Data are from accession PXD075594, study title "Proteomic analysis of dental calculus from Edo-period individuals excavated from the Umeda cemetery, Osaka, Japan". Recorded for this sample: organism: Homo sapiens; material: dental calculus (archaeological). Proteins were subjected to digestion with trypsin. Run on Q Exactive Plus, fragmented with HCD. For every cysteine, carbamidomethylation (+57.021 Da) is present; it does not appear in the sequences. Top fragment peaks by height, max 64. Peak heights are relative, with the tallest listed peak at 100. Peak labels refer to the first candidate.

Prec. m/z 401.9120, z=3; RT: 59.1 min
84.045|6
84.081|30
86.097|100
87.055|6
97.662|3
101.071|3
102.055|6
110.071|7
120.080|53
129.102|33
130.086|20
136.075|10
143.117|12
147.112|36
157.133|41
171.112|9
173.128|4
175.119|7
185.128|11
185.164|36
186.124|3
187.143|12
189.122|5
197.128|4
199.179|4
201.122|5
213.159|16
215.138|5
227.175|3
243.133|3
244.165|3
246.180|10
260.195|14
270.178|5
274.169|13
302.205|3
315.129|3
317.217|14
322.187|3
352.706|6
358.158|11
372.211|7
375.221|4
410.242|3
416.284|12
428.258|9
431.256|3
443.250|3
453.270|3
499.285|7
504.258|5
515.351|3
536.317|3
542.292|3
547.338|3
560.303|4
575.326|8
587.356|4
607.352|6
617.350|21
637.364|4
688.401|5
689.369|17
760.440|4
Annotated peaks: Imm-K-NH3 = 84.081; Imm-L/I = 86.097; Imm-N = 87.055; Imm-F = 120.080; y1-H2O = 129.102; y1-NH3 = 130.086; y1 = 147.112; y2 = 246.180; VVA internal = 270.178; y3 = 317.217; y4 = 416.284; b4 = 428.258; y5 = 515.351; b5 = 575.326; b6 = 689.369
Candidate peptides:
1. IRGTFNVVAVK - near certain, 99%
Modifications: none
Calculated monoisotopic mass: 1202.7135 Da
Mass error: +0.5 ppm
Intensity explained: 50%
Bond coverage: 7 of 10
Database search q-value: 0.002